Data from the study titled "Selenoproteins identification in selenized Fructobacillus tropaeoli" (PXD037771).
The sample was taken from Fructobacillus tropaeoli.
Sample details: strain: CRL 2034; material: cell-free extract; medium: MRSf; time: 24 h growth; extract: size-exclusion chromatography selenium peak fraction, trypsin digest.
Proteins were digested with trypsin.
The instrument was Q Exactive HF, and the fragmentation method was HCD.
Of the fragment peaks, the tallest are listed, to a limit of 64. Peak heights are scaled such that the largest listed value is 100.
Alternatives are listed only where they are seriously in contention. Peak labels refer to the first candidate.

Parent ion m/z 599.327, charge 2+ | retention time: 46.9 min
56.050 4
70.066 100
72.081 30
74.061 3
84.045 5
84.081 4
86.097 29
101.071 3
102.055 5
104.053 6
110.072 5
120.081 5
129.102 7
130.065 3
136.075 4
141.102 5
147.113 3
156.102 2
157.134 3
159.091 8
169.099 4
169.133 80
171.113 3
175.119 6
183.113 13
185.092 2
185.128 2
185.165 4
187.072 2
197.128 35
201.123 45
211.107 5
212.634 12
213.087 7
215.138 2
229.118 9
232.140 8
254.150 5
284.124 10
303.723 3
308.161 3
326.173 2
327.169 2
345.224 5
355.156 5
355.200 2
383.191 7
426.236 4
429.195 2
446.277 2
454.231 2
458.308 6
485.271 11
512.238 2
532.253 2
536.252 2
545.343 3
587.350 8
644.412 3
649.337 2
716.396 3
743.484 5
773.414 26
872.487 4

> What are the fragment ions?
70.066 -> immonium P, 169.133 -> VP-CO internal, 201.123 -> a(2)+, 197.128 -> VP internal, 72.081 -> immonium V, 86.097 -> immonium L/I, 773.414 -> y(7)+, 485.271 -> y(9)++, 229.118 -> b(2)+, 587.350 -> y(5)+, 232.140 -> y(2)+, 383.191 -> PVGE internal, 458.308 -> y(4)+, 175.119 -> y(1)+, 211.107 -> b(2)-H2O+, 345.224 -> y(3)+, 102.055 -> a(1)+, 254.150 -> PVG internal, 84.045 -> immonium E-H2O, 872.487 -> y(8)+, 716.396 -> y(6)+, 171.113 -> IG internal, 308.161 -> b(3)-H2O+, 512.238 -> PVGEE internal, 187.072 -> GE internal, 429.195 -> GEEL internal, 326.173 -> b(3)+

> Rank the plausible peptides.
EVPVGEELIGR
Match confidence: 99%
Competing matches: none

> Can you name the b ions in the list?
b2 and b3.

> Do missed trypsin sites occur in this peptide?
Missed sites: 0.